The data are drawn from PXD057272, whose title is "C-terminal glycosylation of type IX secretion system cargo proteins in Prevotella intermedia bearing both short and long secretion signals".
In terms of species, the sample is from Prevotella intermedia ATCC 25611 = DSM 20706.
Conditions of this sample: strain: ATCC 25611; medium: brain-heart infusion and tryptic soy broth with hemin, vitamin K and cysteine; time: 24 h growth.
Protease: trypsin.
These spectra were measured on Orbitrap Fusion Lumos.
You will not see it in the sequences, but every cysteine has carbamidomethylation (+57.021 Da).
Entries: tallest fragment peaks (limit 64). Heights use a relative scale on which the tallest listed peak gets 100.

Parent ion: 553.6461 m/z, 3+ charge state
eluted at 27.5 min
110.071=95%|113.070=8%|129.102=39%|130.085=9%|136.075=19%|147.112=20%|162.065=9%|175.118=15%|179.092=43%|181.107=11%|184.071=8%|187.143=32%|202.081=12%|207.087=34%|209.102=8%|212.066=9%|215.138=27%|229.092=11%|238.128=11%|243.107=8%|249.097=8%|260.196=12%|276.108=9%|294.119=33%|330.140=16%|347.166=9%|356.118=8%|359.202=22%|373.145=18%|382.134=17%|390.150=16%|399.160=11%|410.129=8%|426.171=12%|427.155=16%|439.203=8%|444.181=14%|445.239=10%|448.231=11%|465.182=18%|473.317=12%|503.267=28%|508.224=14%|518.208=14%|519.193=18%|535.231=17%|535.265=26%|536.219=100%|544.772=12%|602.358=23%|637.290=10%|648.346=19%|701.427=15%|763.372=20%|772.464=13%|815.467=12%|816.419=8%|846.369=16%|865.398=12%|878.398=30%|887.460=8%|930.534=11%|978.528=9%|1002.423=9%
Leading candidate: ATEKPFAAAAVEGIRK
Probability: 90%
Modifications: none; Error: +0.8 ppm; Bond coverage: 6 of 15; Precursor neutral mass: 1657.916 Da; Peptide ends: one end was not made by the enzyme
Annotated peaks:
y1-H2O 129.10
y1-NH3 130.09
y1 147.11
y4 473.32
y5 602.36
y6 701.43
y7 772.46
b8 816.42
b9 887.46